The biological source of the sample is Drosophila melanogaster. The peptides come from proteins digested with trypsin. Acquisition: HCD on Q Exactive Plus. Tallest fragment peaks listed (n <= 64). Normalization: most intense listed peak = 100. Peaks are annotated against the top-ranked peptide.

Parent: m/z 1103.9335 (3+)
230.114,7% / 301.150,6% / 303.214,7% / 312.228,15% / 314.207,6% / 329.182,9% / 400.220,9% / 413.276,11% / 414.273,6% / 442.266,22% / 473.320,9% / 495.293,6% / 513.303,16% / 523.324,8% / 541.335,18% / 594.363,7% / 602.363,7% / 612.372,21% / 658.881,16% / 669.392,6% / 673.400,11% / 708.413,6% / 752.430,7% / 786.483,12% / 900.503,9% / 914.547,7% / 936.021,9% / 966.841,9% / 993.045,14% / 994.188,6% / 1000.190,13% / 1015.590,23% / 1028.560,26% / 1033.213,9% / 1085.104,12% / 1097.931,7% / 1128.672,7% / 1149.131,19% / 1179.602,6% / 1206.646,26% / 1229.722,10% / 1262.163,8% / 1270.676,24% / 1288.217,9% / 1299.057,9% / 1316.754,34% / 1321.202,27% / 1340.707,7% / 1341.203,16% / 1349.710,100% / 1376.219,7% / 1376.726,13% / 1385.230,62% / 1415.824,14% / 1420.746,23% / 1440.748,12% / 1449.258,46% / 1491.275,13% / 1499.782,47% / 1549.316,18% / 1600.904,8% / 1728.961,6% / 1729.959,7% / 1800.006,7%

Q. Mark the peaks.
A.
230.114	int. TQ
301.150	int. TGAA
303.214	y(2)
312.228	b(3)
314.207	int. LVT
329.182	int. VTGA
413.276	b(4)
473.320	y(4)
523.324	b(6)-H2O
541.335	b(6)
594.363	b(7)-H2O
602.363	y(5)
612.372	b(7)
658.881	y(12)^2+
669.392	b(8)
673.400	y(6)
708.413	y(13)^2+
752.430	b(9)-H2O
786.483	y(7)
900.503	y(17)^2+
914.547	y(8)
936.021	y(18)^2+
993.045	y(19)^2+
1000.190	y(30)^3+
1015.590	y(9)
1028.560	y(20)^2+
1033.213	y(31)^3+
1085.104	y(21)^2+
1097.931	precursor-H2O^3+
1128.672	y(10)
1149.131	y(22)^2+
1206.646	y(23)^2+
1229.722	y(11)
1262.163	y(24)-NH3^2+
1270.676	y(24)^2+
1316.754	y(12)
1321.202	y(25)^2+
1340.707	y(26)-H2O^2+
1341.203	y(26)-NH3^2+
1349.710	y(26)^2+
1376.219	y(27)-H2O^2+
1376.726	y(27)-NH3^2+
1385.230	y(27)^2+
1415.824	y(13)
1420.746	y(28)^2+
1440.748	y(29)-NH3^2+
1449.258	y(29)^2+
1491.275	y(30)-NH3^2+
1499.782	y(30)^2+
1549.316	y(31)^2+
1600.904	y(15)
1728.961	y(16)
1729.959	y(16) isotope
1800.006	y(17)

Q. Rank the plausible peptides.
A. VLVTGAAGTQDQLANAAQNAVSTITQLAEAVKR
ID confidence: 99%
Lower-ranked matches: none found